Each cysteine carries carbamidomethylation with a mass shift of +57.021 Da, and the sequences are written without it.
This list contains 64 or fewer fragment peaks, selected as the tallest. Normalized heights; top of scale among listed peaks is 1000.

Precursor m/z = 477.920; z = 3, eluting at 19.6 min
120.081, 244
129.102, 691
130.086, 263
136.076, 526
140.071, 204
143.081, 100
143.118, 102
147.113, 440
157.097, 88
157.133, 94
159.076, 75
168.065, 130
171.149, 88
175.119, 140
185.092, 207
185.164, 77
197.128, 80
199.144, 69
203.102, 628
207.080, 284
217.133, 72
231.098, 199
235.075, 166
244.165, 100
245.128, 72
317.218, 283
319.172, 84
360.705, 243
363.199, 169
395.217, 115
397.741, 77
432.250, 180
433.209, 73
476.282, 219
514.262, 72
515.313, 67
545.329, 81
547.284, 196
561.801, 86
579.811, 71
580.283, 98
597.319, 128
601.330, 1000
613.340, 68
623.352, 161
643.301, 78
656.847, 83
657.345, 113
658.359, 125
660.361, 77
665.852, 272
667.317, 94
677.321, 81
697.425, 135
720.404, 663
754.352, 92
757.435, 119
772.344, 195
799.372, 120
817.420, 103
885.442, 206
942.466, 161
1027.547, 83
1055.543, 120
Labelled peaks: 147.113 = y(1) +K; 317.218 = y(3) +GI; 432.250 = y(4) +D; 545.329 = y(5) +L; 601.330 = y(11)(2+); 665.852 = y(12)(2+) +E; 231.098 = b(2) +TE; 129.102 = y(1)-H2O; 130.086 = y(1)-NH3; 656.847 = y(12)-H2O(2+); 657.345 = y(12)-NH3(2+); 203.102 = a(2)
Top candidate: TEGDRTQVLDGIK
Certainty: 0.99
Calculated monoisotopic mass: 1430.7365 Da; Explained intensity: 37%; Precursor neutral mass: 1430.738 Da; Residues whose order the peaks leave open: G3-V8, G11-I12

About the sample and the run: Digestion: trypsin. The technique used to fragment the peptides was HCD.